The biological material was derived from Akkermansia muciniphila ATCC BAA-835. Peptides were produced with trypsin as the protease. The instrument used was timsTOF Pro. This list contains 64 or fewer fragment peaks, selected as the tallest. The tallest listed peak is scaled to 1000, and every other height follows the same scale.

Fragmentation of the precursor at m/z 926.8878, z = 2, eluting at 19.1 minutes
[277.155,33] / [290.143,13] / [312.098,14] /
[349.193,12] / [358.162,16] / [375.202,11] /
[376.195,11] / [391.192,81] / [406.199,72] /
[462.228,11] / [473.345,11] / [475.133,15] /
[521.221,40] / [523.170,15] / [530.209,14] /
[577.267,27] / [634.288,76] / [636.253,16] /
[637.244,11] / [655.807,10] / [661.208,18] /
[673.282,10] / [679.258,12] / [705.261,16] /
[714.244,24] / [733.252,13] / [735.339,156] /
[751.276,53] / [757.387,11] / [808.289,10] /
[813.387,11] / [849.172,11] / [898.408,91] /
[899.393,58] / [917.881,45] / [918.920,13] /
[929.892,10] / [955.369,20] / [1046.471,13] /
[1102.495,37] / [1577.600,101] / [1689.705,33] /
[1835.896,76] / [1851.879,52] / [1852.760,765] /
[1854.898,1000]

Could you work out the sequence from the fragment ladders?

Precursor neutral mass is 1851.761 Da (m/z 926.8878, charge state 2+).

y-ion series, C-terminus onward, starting at 19.018 (water plus a proton):
y2 290.143: +271.125 = tentatively D + R, order unknown
y3 391.192: +101.049 = T
y4 577.267: +186.075 = W
y5 634.288: +57.021 = G
y6 735.339: +101.051 = T
y7 898.408: +163.069 = Y
y9 1102.495: +204.087 = tentatively F + G, order unknown
y 1689.705: +587.210 = an unassigned stretch
Step from the last y ion to MH+: 163.06 = Y

With a proton (1.007) as the starting point, the b ladder from the N-terminus reads:
b2 277.155: +276.148 = tentatively L/I + Y, order unknown
b3 406.199: +129.044 = E
b4 521.221: +115.022 = D
b5 636.253: +115.032 = D
b6 751.276: +115.023 = D
b7 808.289: +57.013 = G
b8 955.369: +147.080 = F

The complement of y 1689.705 lies 113.08 from b 277.155: L/I

These singly charged ions give only part of the sequence: YLEDDDGFYTGWT[271.125 Da]. L = Leu or Ile.

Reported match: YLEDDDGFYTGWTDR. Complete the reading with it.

271.125 Da is DR, whose residues add up to 271.128.
Peptide mass: 1851.759 Da (calculated).

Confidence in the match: 99%
Fragment annotation:
277.155 → b2
290.143 → y2
358.162 → internal-LED
391.192 → y3
406.199 → b3
475.133 → internal-EDDD
521.221 → b4
577.267 → y4
634.288 → y5
636.253 → b5
735.339 → y6
751.276 → b6
808.289 → b7
898.408 → y7
917.881 → precursor-H2O^2
955.369 → b8
1102.495 → y9
1689.705 → y14
1852.760 → precursor